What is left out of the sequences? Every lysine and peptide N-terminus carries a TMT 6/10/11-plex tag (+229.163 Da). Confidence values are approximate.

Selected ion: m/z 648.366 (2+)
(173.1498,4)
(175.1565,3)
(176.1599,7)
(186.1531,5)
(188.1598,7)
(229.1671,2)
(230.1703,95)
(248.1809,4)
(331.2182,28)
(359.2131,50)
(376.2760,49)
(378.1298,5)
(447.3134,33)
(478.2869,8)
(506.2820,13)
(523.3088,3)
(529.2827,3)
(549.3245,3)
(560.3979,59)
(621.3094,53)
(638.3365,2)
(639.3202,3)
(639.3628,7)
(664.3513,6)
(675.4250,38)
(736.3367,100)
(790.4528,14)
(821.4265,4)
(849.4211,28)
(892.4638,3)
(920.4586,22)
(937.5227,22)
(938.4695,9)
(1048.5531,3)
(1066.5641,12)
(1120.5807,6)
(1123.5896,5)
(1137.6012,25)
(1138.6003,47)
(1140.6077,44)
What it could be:
1. EFDDLAK - 0.99
Modifications: only the fixed ones; Explained intensity: 76%; Cleavages seen: 6 of 6; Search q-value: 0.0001; Species: Drosophila melanogaster
Labelled peaks: [(376.2760, "y1"), (447.3134, "y2"), (560.3979, "y3"), (675.4250, "y4"), (790.4528, "y5"), (937.5227, "y6"), (359.2131, "b1"), (506.2820, "b2"), (621.3094, "b3"), (736.3367, "b4"), (849.4211, "b5"), (920.4586, "b6"), (331.2182, "a1"), (478.2869, "a2"), (821.4265, "a5"), (892.4638, "a6"), (639.3628, "precursor-H2O²⁺"), (378.1298, "int. FDD"), (230.1703, "cleaved tag")]

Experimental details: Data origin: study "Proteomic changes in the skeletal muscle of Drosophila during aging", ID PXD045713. Derived from Drosophila melanogaster. Sample details: run type: fraction series; strain: w1118; material: thorax (skeletal muscle), male; mixed conditions: age 1 week and 8 weeks; fraction: 6. Proteins were subjected to digestion with trypsin. The instrument in this experiment was Orbitrap Fusion; ions were fragmented by HCD.